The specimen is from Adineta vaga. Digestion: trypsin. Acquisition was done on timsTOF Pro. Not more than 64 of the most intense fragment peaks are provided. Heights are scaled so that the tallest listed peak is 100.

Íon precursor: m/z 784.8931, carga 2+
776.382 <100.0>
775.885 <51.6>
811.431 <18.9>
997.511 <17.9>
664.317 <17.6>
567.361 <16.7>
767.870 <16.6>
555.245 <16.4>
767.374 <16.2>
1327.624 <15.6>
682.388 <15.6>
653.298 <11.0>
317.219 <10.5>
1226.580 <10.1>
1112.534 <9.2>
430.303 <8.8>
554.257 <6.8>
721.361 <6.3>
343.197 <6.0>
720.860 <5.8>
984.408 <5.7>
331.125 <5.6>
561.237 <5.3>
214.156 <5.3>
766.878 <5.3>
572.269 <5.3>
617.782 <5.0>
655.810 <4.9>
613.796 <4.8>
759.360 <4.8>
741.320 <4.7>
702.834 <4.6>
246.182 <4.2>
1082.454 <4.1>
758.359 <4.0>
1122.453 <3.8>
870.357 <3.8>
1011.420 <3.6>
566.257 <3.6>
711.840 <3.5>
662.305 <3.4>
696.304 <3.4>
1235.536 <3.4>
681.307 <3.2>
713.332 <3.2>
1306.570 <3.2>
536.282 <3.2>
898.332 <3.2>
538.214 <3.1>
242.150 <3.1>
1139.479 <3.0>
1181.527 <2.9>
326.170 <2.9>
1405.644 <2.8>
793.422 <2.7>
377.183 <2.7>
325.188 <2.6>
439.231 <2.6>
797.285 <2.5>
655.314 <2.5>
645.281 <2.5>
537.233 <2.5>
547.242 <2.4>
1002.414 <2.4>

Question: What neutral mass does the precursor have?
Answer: With 1.00728 as the proton mass, (m/z − 1.00728) × 2 = 1567.772 Da.

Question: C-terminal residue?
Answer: K (lysine).

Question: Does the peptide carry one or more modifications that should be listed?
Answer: No modifications to list.

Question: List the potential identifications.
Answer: {"QLTNDWEDHLAVK": "high"}

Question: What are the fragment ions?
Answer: 246.18: y2 | 317.22: y3 | 430.30: y4 | 567.36: y5 | 682.39: y6 | 811.43: y7 | 997.51: y8 | 1112.53: y9 | 1226.58: y10 | 613.80: y10^2 | 1327.62: y11 | 664.32: y11^2 | 720.86: y12^2 | 242.15: b2 | 343.20: b3 | 572.27: b5 | 1002.41: b8 | 1139.48: b9 | 662.31: b11^2 | 711.84: b12^2 | 793.42: y7-H2O | 655.31: y11-H2O^2 | 655.81: y11-NH3^2 | 325.19: b3-H2O | 326.17: b3-NH3 | 439.23: b4-H2O | 554.26: b5-H2O | 555.25: b5-NH3 | 741.32: b6-NH3 | 870.36: b7-NH3 | 984.41: b8-H2O | 1122.45: b9-NH3 | 561.24: b9-H2O^2 | 1235.54: b10-NH3 | 617.78: b10-H2O^2 | 1306.57: b11-NH3 | 653.30: b11-H2O^2 | 1405.64: b12-NH3 | 702.83: b12-H2O^2 | 214.16: a2 | 775.89: prec-H2O^2 | 776.38: prec-NH3^2 | 331.13: int TND | 721.36: y12^2 13C

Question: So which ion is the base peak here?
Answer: The signal at m/z 776.382 corresponds to prec-NH3^2, namely the whole peptide after loss of ammonia.

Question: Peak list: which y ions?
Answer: y2, y3, y4, y5, y6, y7, y8, y9, y10, y11 and y12.

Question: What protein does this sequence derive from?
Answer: Hsp82 (B3G402), residues 309 to 321 (not unique: other genes encoding it, 11).